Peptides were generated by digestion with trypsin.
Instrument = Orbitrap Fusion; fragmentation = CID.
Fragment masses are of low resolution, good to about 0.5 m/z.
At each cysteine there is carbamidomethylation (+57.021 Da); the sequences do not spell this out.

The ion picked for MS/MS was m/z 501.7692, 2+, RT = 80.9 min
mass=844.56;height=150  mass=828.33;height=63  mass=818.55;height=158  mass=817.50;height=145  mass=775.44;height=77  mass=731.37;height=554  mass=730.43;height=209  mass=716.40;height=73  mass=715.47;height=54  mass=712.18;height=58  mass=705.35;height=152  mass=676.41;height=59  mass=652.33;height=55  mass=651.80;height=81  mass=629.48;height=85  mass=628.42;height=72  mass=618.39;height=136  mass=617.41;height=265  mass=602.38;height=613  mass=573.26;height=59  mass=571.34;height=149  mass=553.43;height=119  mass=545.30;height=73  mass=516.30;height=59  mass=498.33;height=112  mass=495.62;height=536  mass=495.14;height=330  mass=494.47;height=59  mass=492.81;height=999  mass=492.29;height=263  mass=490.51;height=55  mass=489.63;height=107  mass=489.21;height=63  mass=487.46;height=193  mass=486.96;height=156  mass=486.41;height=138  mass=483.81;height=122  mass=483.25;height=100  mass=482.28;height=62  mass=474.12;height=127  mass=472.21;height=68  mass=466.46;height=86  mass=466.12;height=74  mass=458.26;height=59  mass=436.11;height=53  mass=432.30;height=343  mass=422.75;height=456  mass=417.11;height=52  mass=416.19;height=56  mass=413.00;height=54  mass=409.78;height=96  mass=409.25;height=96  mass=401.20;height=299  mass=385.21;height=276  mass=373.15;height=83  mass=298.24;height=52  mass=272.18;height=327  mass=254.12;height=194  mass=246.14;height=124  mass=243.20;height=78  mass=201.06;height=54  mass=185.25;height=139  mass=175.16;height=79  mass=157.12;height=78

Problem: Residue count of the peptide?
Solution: 9 residues in total.

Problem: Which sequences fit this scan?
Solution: ASIEGLWAR, probability 99%

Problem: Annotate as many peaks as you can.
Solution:
mz,ion
157.12,y1-H2O
175.16,y1
246.14,y2
254.12,b3-H2O
272.18,b3
401.20,b4
422.75,y7++
432.30,y3
458.26,b5
466.46,y8++
492.81,precursor-H2O++
545.30,y4
571.34,b6
602.38,y5
731.37,y6
828.33,b8
844.56,y7

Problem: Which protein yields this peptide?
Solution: Inosine/uridine-preferring nucleoside hydrolase domain-containing protein (AB1Y20_003615, A0AB34J855), residues 303 to 311.

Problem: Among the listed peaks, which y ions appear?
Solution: y1, y2, y3, y4, y5, y6, y7 and y8.

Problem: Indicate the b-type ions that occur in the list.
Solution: b3, b4, b5, b6 and b8.

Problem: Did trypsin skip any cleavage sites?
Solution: No, none.